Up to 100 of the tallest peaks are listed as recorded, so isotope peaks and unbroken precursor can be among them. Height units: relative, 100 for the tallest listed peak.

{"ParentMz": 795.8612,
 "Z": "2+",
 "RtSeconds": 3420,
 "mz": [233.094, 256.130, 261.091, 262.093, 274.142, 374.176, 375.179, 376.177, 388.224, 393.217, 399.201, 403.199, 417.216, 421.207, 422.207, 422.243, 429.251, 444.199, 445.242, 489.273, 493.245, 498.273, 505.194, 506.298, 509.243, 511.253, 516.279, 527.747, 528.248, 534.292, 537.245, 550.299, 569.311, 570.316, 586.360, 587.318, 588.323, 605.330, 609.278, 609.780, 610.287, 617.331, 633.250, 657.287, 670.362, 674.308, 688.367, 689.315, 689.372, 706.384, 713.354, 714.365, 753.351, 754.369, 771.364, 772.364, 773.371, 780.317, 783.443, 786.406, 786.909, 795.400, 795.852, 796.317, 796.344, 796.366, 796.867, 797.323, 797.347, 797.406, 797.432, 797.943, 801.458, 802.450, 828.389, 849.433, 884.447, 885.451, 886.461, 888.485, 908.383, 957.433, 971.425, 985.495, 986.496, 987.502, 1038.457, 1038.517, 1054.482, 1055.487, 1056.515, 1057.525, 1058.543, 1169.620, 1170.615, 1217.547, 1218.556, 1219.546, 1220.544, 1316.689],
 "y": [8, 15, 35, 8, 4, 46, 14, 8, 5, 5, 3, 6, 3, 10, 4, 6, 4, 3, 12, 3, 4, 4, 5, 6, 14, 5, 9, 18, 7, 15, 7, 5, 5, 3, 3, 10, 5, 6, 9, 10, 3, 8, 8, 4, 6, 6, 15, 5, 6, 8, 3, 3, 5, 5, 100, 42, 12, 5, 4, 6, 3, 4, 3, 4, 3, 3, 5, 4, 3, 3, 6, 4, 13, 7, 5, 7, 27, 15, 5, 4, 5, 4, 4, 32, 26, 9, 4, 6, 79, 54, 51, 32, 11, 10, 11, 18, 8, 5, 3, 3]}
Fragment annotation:
| m/z | ion |
|---|---|
| 422.243 | y3 +FQK |
| 550.299 | y4 +Q |
| 713.354 | y5 +Y |
| 828.389 | y6 +D |
| 957.433 | y7 +E |
| 1054.482 | y8 +P |
| 527.747 | y8^2 |
| 1217.547 | y9 +Y |
| 609.278 | y9^2 |
| 261.091 | b2 +ME |
| 374.176 | b3 +L |
| 537.245 | b4 +Y |
| 233.094 | a2 |
| 509.243 | a4 |
| 505.194 | internal-YPED |
| 633.250 | internal-PEDYQ |
| 780.317 | internal-PEDYQF |
| 262.093 | b2 iso1 |
| 375.179 | b3 iso1 |
| 528.248 | y8^2 iso1 |
| 609.780 | y9^2 iso1 |
| 610.287 | y9^2 iso2 |
| 1055.487 | y8 iso1 |
| 1218.556 | y9 iso1 |
Possible peptides:
#1 MELYPEDYQFQK	0.99
Modified residues: none; Elemental formula: C73H103N15O23S; Theoretical neutral mass: 1589.7072 Da; Precursor mass error: +0.4 ppm; Explained intensity: 34%; Backbone bonds with an ion: 8 of 11; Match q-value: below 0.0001; Precursor neutral mass: 1589.708 Da; Residues whose order the peaks leave open: M1-E2, F10-K12

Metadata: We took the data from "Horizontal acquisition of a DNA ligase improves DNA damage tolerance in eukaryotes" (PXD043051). The sample comes from Adineta vaga. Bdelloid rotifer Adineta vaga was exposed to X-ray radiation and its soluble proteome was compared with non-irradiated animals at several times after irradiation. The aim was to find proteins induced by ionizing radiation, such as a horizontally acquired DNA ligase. Sample details: material: whole animal soluble protein extract. The peptides result from digestion with trypsin. The mass spectrometer used for acquisition was timsTOF Pro.